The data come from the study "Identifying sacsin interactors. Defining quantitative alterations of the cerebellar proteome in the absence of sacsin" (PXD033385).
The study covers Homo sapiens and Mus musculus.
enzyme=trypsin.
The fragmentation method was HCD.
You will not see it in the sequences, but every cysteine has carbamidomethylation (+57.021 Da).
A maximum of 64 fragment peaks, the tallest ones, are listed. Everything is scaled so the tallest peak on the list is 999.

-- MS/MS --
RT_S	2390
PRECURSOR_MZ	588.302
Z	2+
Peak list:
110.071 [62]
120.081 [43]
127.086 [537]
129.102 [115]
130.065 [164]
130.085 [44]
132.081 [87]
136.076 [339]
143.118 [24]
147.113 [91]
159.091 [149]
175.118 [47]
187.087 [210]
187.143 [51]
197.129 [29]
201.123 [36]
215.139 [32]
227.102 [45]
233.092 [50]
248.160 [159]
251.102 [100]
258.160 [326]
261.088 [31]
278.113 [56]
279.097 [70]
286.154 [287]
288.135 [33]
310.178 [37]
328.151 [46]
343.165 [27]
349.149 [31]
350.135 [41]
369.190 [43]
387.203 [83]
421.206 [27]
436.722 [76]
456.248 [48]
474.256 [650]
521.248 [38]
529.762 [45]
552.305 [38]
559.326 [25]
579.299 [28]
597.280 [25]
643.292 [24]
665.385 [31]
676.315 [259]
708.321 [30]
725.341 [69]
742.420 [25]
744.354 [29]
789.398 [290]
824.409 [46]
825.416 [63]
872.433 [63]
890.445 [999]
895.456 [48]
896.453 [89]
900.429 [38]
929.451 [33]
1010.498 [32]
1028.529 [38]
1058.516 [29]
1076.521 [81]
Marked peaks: 129.102 y1-H2O, 130.085 y1-NH3, 147.113 y1, 159.091 W immonium, 187.143 int(TL-CO), 197.129 int(TL-H2O), 201.123 int(LS), 215.139 int(TL), 227.102 int(PE), 248.160 y2, 258.160 a2, 286.154 b2, 288.135 int(WT), 328.151 int(PET), 369.190 b3-H2O, 387.203 b3, 436.722 y8-H2O 2+, 456.248 y4-H2O, 474.256 y4, 529.762 y9-H2O 2+, 579.299 precursor-H2O 2+, 676.315 y6, 789.398 y7, 872.433 y8-H2O, 890.445 y8, 1058.516 y9-H2O, 1076.521 y9
Candidate sequences: {"VWTLSDPETK": "near certain"}
Calculated mass: 1174.5870 Da
Share of listed intensity explained: 60%
Bonds covered: 7 of 9
Protein: WD repeat-containing protein 1 (Wdr1, O88342)
Location: 558-567
Species: Mus musculus